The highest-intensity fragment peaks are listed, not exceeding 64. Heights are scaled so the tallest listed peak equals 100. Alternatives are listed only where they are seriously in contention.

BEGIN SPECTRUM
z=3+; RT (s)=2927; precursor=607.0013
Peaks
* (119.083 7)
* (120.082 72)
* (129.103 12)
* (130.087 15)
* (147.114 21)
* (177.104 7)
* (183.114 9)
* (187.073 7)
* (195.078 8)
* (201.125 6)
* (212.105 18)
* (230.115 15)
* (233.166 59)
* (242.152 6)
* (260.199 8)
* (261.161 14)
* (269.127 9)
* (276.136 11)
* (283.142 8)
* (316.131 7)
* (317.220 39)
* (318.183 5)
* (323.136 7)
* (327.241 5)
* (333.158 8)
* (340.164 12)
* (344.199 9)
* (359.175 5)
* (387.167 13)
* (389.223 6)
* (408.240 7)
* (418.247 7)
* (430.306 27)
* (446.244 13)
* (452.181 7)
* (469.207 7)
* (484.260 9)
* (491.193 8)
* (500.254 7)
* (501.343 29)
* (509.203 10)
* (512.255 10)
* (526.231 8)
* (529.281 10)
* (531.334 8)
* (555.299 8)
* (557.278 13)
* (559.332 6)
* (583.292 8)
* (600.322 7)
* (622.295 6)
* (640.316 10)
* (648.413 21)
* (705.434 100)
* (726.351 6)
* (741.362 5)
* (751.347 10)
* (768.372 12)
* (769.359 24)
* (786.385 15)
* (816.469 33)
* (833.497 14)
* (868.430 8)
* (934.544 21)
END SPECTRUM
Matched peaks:
| m/z | ion |
|---|---|
| 147.114 | y1 +K |
| 260.199 | y2 +I |
| 317.220 | y3 +G |
| 430.306 | y4 +L |
| 501.343 | y5 +A |
| 648.413 | y6 +F |
| 705.434 | y7 +G |
| 833.497 | y8 +Q |
| 934.544 | y9 +T |
| 261.161 | b2 +FL |
| 318.183 | b3 +G |
| 529.281 | b5 +PN |
| 600.322 | b6 +A |
| 786.385 | b8 +GE |
| 129.103 | y1-H2O |
| 130.087 | y1-NH3 |
| 816.469 | y8-NH3 |
| 512.255 | b5-NH3 |
| 583.292 | b6-NH3 |
| 640.316 | b7-NH3 |
| 768.372 | b8-H2O |
| 769.359 | b8-NH3 |
| 868.430 | b9-NH3 |
| 233.166 | a2 |
| 183.114 | internal VT-H2O |
| 187.073 | internal GE |
| 201.125 | internal VT |
| 212.105 | internal PN |
| 230.115 | internal TQ |
| 242.152 | internal ALG |
| 269.127 | internal GPN |
| 276.136 | internal GFA |
| 283.142 | internal PNA |
| 333.158 | internal QGF |
| 340.164 | internal GPNA |
| 389.223 | internal GFAL |
| 469.207 | internal PNAGE |
| 120.082 | immonium F |
Peptide candidates: {"FLGPNAGEVTQGFALGIK": "99%"}
Molecular formula: C84H131N21O24; Protein: Thioredoxin reductase 2, mitochondrial (TXNRD2, Q9NNW7); Location: 465-482; Protein's organism: Homo sapiens; Neutral mass: 1817.982 Da

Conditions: This one is from Homo sapiens. These are HCD spectra.